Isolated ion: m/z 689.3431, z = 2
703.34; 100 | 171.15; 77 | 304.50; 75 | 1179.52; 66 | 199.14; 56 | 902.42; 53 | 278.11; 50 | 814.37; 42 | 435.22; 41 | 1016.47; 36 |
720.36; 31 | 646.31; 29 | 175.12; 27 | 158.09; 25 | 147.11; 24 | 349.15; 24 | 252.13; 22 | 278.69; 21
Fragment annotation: 147.11 = y1 +K, 435.22 = y5, 646.31 = y7 +PN, 703.34 = y8 +G, 902.42 = y10 +AQ, 1016.47 = y11 +N, 1179.52 = y12 +Y, 199.14 = b2 +VV, 814.37 = y9-NH3, 171.15 = a2, 278.11 = int YN, 349.15 = int YNA
Putative peptide: VVYNAQGPNGSSGK
Estimated probability: 99%
Close rivals: -
Modified residues: none
Calculated monoisotopic mass: 1376.6684 Da
Cleavages seen: 7 of 13
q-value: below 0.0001
Protein match: Ras-related protein Rab-27B (RAB27B, O00194)
Location: 51-64

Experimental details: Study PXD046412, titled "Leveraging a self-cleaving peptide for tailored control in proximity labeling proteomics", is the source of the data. Species of origin: Homo sapiens. Conditions of this sample: material: cells; extract: streptavidin pull-down of biotinylated proteins. Proteolytic enzyme: trypsin. Mass spectrometer used: Q Exactive HF. Peaks come from MaxQuant's processed lists, in which most multiply charged fragments are given as 1+.